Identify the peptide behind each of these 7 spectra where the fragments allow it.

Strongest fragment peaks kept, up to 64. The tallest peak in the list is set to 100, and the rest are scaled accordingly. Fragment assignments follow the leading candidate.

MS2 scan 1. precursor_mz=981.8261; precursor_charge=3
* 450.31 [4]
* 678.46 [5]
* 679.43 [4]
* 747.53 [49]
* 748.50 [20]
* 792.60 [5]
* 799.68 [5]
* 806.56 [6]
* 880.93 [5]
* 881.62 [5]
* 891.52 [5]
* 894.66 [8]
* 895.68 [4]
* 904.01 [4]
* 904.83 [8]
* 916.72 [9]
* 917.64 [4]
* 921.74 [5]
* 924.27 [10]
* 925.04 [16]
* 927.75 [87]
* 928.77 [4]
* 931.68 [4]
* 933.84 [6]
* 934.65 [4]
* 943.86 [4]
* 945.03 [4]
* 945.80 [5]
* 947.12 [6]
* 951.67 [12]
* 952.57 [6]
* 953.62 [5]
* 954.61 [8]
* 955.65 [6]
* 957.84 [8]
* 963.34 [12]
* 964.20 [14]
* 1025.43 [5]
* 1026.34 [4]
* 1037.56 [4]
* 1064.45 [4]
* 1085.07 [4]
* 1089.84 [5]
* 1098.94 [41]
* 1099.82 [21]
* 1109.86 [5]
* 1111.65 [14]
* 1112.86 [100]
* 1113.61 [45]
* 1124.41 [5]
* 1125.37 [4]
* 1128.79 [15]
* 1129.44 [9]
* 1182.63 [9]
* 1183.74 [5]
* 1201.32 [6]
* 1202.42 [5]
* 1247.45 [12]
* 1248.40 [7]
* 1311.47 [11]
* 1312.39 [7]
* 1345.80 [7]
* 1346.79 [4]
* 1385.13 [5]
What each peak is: 450.31 = y(3) +QFR | 747.53 = y(6) +PSL | 894.66 = y(7) +F | 951.67 = y(8) +G | 1111.65 = y(9) +C(cam) | 1182.63 = y(10) +A | 1345.80 = y(11) +Y | 891.52 = y(15)²⁺ | 806.56 = b(7) | 799.68 = b(14)²⁺ | 916.72 = b(16)²⁺ +YA | 1098.94 = b(19)²⁺ +C(cam)GF | 1247.45 = b(22)²⁺ +PSL | 1311.47 = b(23)²⁺ +Q | 748.50 = y(6) M+1 | 895.68 = y(7) M+1 | 952.57 = y(8) M+1 | 1183.74 = y(10) M+1 | 1346.79 = y(11) M+1
Interpretation: KPQYSMAPEEPLLLYAC(cam)GFPSLQFR via the M+1 peak - 0.98
Modifications: carbamidomethylation on C17
Monoisotopic mass: 2941.4507 Da
Protein's organism: Chlamydomonas reinhardtii

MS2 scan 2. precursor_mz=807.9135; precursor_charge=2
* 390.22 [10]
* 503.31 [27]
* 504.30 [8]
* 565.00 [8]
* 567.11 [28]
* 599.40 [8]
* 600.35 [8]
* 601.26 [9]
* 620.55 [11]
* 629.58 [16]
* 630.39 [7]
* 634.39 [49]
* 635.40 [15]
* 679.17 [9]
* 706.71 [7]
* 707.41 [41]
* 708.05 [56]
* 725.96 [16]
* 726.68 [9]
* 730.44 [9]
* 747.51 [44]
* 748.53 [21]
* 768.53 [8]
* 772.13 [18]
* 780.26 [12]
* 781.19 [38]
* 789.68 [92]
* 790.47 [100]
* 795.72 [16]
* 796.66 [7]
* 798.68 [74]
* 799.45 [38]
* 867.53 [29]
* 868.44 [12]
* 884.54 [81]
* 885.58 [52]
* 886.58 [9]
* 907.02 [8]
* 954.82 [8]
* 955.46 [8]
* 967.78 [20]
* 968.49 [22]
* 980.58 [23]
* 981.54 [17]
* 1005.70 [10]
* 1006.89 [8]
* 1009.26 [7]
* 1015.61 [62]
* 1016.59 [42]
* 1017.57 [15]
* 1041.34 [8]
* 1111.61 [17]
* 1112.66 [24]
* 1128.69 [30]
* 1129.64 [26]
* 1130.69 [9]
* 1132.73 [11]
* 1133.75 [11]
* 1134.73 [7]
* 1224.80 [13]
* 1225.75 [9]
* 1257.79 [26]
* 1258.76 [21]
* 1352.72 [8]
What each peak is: 390.22 = y(3) +QSR | 503.31 = y(4) +L | 634.39 = y(5) +M | 747.51 = y(6) +L | 884.54 = y(7) +H | 1015.61 = y(8) +M | 1128.69 = y(9) +L | 565.00 = y(9)²⁺ | 1257.79 = y(10) +E | 629.58 = y(10)²⁺ | 679.17 = y(11)²⁺ +V | 707.41 = y(12)²⁺ +G | 772.13 = y(13)²⁺ +E | 599.40 = b(6) | 730.44 = b(7) +M | 980.58 = b(9) +HL | 1111.61 = b(10) +M | 1224.80 = b(11) +L | 1352.72 = b(12) +Q | 867.53 = b(8) or y(7)-NH3 | 798.68 = prec-H2O²⁺ | 504.30 = y(4) M+1 | 635.40 = y(5) M+1 | 748.53 = y(6) M+1 | 885.58 = y(7) M+1 | 981.54 = b(9) M+1 | 1016.59 = y(8) M+1 | 1129.64 = y(9) M+1 | 1225.75 = b(11) M+1 | 1258.76 = y(10) M+1
Interpretation: AEGVELMHLMLQSR via the M+1 peak - 0.99
Modifications: none
Monoisotopic mass: 1612.8065 Da
Protein's organism: Chlamydomonas reinhardtii

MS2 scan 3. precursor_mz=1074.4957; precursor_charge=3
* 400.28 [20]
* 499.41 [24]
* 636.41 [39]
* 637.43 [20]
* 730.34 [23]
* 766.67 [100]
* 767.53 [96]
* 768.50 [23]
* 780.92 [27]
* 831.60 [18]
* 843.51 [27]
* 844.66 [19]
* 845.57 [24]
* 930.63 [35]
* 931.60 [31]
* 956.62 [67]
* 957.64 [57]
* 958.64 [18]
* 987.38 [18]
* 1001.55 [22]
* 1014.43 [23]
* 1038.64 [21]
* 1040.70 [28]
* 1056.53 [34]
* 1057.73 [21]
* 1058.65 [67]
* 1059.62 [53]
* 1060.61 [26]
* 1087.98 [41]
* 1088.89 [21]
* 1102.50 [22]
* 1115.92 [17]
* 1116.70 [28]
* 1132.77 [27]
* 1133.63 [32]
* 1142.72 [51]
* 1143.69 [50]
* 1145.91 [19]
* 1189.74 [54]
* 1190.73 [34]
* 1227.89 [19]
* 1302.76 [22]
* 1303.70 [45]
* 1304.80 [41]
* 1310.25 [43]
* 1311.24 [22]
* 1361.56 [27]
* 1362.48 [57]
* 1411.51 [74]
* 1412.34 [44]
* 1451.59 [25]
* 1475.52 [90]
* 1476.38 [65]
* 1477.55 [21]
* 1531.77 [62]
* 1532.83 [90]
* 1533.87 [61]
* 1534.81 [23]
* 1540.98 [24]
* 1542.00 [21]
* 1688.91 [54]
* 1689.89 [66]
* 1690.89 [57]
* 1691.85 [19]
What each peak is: 499.41 = y(4) | 636.41 = y(5) +H | 767.53 = y(6) +M | 930.63 = y(7) +Y | 1001.55 = y(8) +A | 1058.65 = y(9) +G | 831.60 = y(14)²⁺ | 1310.25 = y(21)²⁺ | 1451.59 = y(24)²⁺ +PNA | 730.34 = b(6) | 843.51 = b(7) +L | 956.62 = b(8) +L | 1142.72 = b(9) +W | 1302.76 = b(10) +C(cam) | 1688.91 = b(13) +QEE | 1227.89 = b(20)²⁺ | 1361.56 = b(22)²⁺ +MH | 1411.51 = b(23)²⁺ +V | 1475.52 = b(24)²⁺ +Q | 400.28 = y(3) or b(3)-NH3 | 1189.74 = y(10) or y(19)²⁺ | 1532.83 = y(13) or y(25)²⁺ | 637.43 = y(5) M+1 | 768.50 = y(6) M+1 | 844.66 = b(7) M+1 | 1059.62 = y(9) M+1 | 1689.89 = b(13) M+1
Interpretation: RYPNAQLLWC(cam)QEEPMN(deam)MGAYMHVQPR via the M+1 peak - 0.75; or RYPNAQLLWC(cam)Q(deam)EEPMNMGAYMHVQPR via the M+1 peak - 0.15
Protein's organism: Chlamydomonas reinhardtii

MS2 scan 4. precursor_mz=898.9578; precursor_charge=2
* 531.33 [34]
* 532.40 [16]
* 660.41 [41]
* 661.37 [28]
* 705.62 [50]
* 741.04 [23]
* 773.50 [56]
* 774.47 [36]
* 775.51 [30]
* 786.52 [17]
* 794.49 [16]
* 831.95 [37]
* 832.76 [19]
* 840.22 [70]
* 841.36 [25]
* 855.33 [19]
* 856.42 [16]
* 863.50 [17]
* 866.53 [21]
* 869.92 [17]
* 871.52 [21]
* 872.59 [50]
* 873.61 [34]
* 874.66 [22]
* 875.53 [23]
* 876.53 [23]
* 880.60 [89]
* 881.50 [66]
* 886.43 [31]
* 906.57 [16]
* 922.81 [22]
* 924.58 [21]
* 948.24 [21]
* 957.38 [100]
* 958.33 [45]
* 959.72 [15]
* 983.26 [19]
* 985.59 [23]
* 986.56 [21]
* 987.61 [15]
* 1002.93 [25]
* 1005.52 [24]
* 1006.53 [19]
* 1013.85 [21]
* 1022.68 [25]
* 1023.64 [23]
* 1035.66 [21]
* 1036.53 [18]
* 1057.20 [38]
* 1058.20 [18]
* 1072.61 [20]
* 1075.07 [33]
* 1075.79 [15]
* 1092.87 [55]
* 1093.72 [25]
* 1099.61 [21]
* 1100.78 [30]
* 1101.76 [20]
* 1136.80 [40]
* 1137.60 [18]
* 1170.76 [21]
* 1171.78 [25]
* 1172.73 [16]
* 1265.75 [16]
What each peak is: 531.33 = y(5) | 660.41 = y(6) +E | 773.50 = y(7) +I | 872.59 = y(8) +V | 985.59 = y(9) +L | 1099.61 = y(10) +N | 1170.76 = y(11) +A | 1022.68 = b(9) | 1005.52 = b(9)-NH3 | 532.40 = y(5) M+1 | 774.47 = y(7) M+1 | 873.61 = y(8) M+1 | 1006.53 = b(9)-NH3 M+1
Interpretation: SFDQFANLVIEGAVER via the M+2 peak - 0.50; or SFDQ(deam)FANLVIEGAVER via the M+1 peak - 0.25; or SFDQFAN(deam)LVIEGAVER via the M+1 peak - 0.15
Protein's organism: Chlamydomonas reinhardtii

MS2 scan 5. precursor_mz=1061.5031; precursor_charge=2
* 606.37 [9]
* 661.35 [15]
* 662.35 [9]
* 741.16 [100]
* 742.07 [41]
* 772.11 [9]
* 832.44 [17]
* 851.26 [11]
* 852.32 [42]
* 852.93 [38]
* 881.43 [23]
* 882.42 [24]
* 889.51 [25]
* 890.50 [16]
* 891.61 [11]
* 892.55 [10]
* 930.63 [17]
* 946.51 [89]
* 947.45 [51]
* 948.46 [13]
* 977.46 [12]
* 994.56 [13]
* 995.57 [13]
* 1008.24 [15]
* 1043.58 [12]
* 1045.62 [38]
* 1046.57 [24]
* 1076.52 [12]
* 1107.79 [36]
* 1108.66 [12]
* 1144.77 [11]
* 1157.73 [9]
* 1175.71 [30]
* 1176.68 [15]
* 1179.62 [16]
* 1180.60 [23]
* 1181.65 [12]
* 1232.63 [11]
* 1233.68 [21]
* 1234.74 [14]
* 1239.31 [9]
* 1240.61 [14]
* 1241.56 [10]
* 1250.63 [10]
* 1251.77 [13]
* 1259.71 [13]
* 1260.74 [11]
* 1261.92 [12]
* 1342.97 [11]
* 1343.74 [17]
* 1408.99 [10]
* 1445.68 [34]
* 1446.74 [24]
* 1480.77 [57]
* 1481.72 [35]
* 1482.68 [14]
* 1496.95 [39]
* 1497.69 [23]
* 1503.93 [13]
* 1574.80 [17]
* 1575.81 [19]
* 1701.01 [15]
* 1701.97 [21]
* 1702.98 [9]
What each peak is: 606.37 = y(5) | 832.44 = y(7) +PE | 889.51 = y(8) +G | 946.51 = y(9) +G | 1045.62 = y(10) +V | 1144.77 = y(11) +V | 1259.71 = y(12) +D | 1445.68 = y(14) +GE | 1574.80 = y(15) +E | 977.46 = b(9) | 1076.52 = b(10) +V | 1175.71 = b(11) +V | 1232.63 = b(12) +G | 1497.69 = b(15)-H2O | 890.50 = y(8) M+1 | 947.45 = y(9) M+1 | 1046.57 = y(10) M+1 | 1176.68 = b(11) M+1 | 1260.74 = y(12) M+1 | 1446.74 = y(14) M+1 | 1575.81 = y(15) M+1
Interpretation: YVGQVEGEDVVGGPEGC(cam)TLR via the M+1 peak - 0.90
Modifications: carbamidomethylation on C17
Monoisotopic mass: 2119.9844 Da
Protein's organism: Chlamydomonas reinhardtii

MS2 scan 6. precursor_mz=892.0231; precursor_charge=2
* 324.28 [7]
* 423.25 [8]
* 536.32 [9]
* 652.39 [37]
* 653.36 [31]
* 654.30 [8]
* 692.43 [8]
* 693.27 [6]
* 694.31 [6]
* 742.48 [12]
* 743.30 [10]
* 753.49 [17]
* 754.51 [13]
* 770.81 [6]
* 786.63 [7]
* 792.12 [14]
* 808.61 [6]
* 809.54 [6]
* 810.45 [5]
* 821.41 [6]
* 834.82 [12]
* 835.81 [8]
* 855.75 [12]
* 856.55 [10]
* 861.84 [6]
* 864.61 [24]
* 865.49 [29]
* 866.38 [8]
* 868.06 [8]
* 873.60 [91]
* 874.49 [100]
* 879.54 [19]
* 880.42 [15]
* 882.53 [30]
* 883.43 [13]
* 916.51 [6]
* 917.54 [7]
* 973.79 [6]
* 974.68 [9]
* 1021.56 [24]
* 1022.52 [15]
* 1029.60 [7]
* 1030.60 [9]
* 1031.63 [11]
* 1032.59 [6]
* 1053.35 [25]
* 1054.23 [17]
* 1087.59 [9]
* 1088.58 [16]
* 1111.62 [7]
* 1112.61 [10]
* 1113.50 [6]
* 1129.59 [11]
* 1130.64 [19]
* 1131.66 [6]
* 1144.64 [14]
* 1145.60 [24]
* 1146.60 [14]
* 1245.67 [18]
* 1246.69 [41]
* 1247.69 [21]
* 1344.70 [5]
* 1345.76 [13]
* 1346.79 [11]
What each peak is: 652.39 = y(6) | 753.49 = y(7) +T | 916.51 = y(8) +Y | 1030.60 = y(10) +GG | 1087.59 = y(11) +G | 1144.64 = y(12) +G | 1245.67 = y(13) +T | 1344.70 = y(14) +V | 324.28 = b(3) +IPL | 536.32 = b(5) +LV | 694.31 = b(7) +TG | 808.61 = b(9) +GG | 865.49 = b(10) +G | 1129.59 = b(12) +YT | 1111.62 = b(12)-H2O | 866.38 = b(10) M+1
Interpretation: IPLLVTGGGGYTPPLVAR via the M+2 peak - 0.99
Modifications: none
Monoisotopic mass: 1780.0247 Da
Protein's organism: Chlamydomonas reinhardtii

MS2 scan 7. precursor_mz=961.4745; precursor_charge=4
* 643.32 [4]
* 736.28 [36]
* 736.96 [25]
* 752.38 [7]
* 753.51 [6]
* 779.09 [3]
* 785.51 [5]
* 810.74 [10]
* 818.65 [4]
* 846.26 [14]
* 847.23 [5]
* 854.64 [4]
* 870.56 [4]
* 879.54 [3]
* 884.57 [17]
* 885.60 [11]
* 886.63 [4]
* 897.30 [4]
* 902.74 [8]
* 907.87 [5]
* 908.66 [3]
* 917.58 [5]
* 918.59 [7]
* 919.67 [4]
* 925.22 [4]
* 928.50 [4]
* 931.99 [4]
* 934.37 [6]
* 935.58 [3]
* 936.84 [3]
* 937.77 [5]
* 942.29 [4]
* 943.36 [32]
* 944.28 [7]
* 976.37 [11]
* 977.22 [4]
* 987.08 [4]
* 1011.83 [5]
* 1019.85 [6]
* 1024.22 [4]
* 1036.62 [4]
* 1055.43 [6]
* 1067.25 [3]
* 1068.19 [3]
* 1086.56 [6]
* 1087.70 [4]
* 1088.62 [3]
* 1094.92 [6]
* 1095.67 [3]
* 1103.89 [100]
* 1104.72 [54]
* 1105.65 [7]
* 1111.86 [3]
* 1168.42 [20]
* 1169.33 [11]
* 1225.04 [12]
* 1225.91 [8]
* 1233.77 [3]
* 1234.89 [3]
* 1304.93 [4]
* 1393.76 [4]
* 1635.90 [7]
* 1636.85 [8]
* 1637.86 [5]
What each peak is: 643.32 = y(6) | 870.56 = y(9) +AGV | 976.37 = y(19)²⁺ | 1103.89 = y(22)²⁺ +PSA | 736.28 = y(22)³⁺ | 1168.42 = y(23)²⁺ +E | 1225.04 = y(24)²⁺ +L | 785.51 = b(7) | 884.57 = b(8) +V | 1086.56 = b(10) +SD | 1233.77 = b(11) +F | 1393.76 = b(12) +C(cam) | 1635.90 = b(14) +LE | 885.60 = b(8) M+1 | 1087.70 = b(10) M+1 | 1234.89 = b(11) M+1 | 1636.85 = b(14) M+1
Interpretation: LIGMQELVSDFC(cam)LEPSAFLAN(deam)LQEAGHAGVGANEPR via the M+1 peak - 0.70; or LIGMQELVSDFC(cam)LEPSAFLANLQEAGHAGVGANEPR via the M+2 peak - 0.15
Protein's organism: Chlamydomonas reinhardtii

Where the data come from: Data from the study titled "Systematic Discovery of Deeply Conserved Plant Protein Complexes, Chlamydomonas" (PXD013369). Biological source: Chlamydomonas reinhardtii. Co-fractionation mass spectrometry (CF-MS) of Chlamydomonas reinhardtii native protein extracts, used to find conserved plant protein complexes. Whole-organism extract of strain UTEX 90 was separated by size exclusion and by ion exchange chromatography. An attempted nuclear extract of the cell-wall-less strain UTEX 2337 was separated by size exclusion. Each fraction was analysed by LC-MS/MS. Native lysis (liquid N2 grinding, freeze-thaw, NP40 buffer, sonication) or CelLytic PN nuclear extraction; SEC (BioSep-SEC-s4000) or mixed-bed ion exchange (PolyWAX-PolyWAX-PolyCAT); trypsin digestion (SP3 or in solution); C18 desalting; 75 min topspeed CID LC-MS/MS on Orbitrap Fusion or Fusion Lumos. Digestion enzyme: trypsin. Fragment tolerance: 0.5 m/z.